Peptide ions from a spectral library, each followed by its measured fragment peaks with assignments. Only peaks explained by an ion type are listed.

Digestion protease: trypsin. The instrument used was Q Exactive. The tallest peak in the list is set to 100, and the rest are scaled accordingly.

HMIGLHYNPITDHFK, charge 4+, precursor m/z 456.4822
104.053 [3] [imm. M] 110.072 [93] [imm. H] 120.081 [41] [imm. F] 129.102 [18] [y1-H2O] 130.087 [9] [y1-NH3] 136.076 [25] [imm. Y] 143.118 [3] [internal IG-CO] 147.113 [16] [y1]
171.113 [3] [internal IG] 183.150 [11] [internal PI-CO] 187.144 [6] [internal IT-CO] 197.129 [3] [internal IT-H2O] 211.144 [4] [internal PI] 215.139 [4] [internal IT] 241.113 [4] [a2] 253.094 [8] [internal DH]
257.140 [5] [internal HF-CO] 269.107 [16] [b2] 278.114 [3] [internal YN] 285.135 [10] [internal HF] 294.182 [12] [y2] 308.171 [3] [internal GLH] 336.130 [10] [internal TDH-H2O] 345.182 [42] [b6++]
354.141 [26] [internal TDH] 364.181 [3] [b3-H2O] 382.192 [3] [b3] 400.160 [4] [internal DHF] 415.174 [4] [internal HYN] 421.254 [3] [internal IGLH] 426.712 [23] [b7++] 431.241 [16] [y3]
439.208 [7] [b4] 483.735 [100] [b8++] 501.211 [8] [internal TDHF] 532.261 [8] [b9++] 546.263 [6] [y4] 552.297 [19] [b5] 629.300 [7] [y5-H2O] 647.315 [34] [y5]
689.356 [11] [b6]
Estimated confidence: 0.99

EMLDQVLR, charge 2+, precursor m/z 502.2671
101.071 [17] [imm. Q] 102.056 [27] [a1] 104.053 [14] [imm. M] 112.087 [12] [imm. R-NH3] 158.092 [20] [y1-NH3] 175.119 [100] [y1] 233.096 [50] [a2] 243.079 [8] [b2-H2O]
261.090 [12] [b2] 271.177 [13] [y2-NH3] 288.203 [31] [y2] 357.176 [11] [internal LDQ] 387.272 [23] [y3] 498.307 [17] [y4-NH3] 515.331 [58] [y4] 630.358 [90] [y5]
743.441 [65] [y6]
Estimated confidence: 0.99

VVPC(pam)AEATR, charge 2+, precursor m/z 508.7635
112.087 [2] [imm. R-NH3] 129.113 [2] [imm. R] 158.093 [4] [y1-NH3] 169.134 [10] [internal VP-CO] 171.149 [56] [a2] 175.119 [20] [y1] 197.129 [6] [internal VP] 199.145 [15] [b2]
244.112 [26] [internal PC(pam)-CO] 259.141 [4] [y2-NH3] 272.106 [17] [internal PC(pam)] 276.167 [4] [y2] 330.174 [1] [y3-NH3] 343.143 [4] [internal PC(pam)A] 347.204 [11] [y3] 361.168 [3] [y6++]
409.695 [96] [y7++] 472.188 [3] [internal PC(pam)AE] 476.248 [11] [y4] 543.226 [2] [internal PC(pam)AEA] 547.284 [47] [y5] 704.310 [1] [y6-NH3] 721.330 [66] [y6] 801.355 [4] [y7-NH3]
818.383 [100] [y7]
Estimated confidence: 0.99

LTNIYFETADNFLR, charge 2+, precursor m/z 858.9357
102.055 [5] [imm. E] 120.081 [30] [imm. F] 136.076 [29] [imm. Y] 175.119 [34] [y1] 187.072 [4] [internal AD] 187.145 [13] [a2] 197.129 [21] [b2-H2O] 200.140 [41] [internal NI-CO]
215.139 [20] [b2] 216.098 [19] [internal TN] 228.135 [21] [internal NI] 249.160 [5] [internal IY-CO] 277.155 [7] [internal IY] 283.143 [8] [internal YF-CO] 288.203 [5] [y2] 311.139 [4] [internal YF]
311.172 [52] [b3-H2O] 329.183 [63] [b3] 391.199 [8] [internal NIY] 414.272 [23] [a4] 442.269 [14] [b4] 492.243 [4] [internal TNIY] 549.317 [33] [y4] 664.343 [12] [y5]
735.382 [16] [y6] 818.418 [4] [y7-H2O] 836.428 [37] [y7] 850.424 [4] [precursor-NH3++] 947.457 [9] [y8-H2O] 965.472 [43] [y8] 1112.539 [83] [y9] 1258.578 [6] [y10-NH3]
1275.604 [100] [y10] 1388.688 [13] [y11] 1502.744 [7] [y12]
Estimated confidence: 0.99

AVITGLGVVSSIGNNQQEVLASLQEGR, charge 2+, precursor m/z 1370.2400
143.118 [8] [a2] 171.113 [18] [b2] 175.119 [14] [y1] 215.139 [11] [internal IT] 228.134 [7] [internal GLG] 232.141 [41] [y2] 254.149 [5] [internal ITG-H2O] 270.181 [5] [internal LGV]
272.160 [11] [internal ITG] 284.197 [11] [b3] 311.172 [14] [internal SLQ-H2O] 327.203 [12] [internal GLGV] 329.182 [17] [internal SLQ] 357.252 [5] [a4] 361.183 [28] [y3] 385.245 [14] [b4]
424.256 [19] [b5-H2O] 442.267 [40] [b5] 472.217 [6] [y4-NH3] 489.242 [44] [y4] 537.341 [6] [b6-H2O] 555.351 [23] [b6] 594.362 [15] [b7-H2O] 602.327 [36] [y5]
612.372 [53] [b7] 689.358 [95] [y6] 693.433 [18] [b8-H2O] 711.441 [60] [b8] 760.395 [89] [y7] 792.502 [8] [b9-H2O] 810.513 [25] [b9] 873.480 [80] [y8]
879.534 [5] [b10-H2O] 897.548 [5] [b10] 966.566 [6] [b11-H2O] 972.548 [39] [y9] 1079.655 [6] [b12-H2O] 1101.588 [26] [y10] 1212.634 [6] [y11-NH3] 1229.651 [20] [y11]
1357.709 [16] [y12] 1471.754 [20] [y13] 1568.761 [4] [y14-NH3] 1585.797 [22] [y14] 1625.789 [11] [y15-NH3] 1642.817 [100] [y15] 1755.906 [22] [y16] 1929.979 [50] [y18]
2029.035 [28] [y19] 2185.142 [10] [y21]
Estimated confidence: 0.99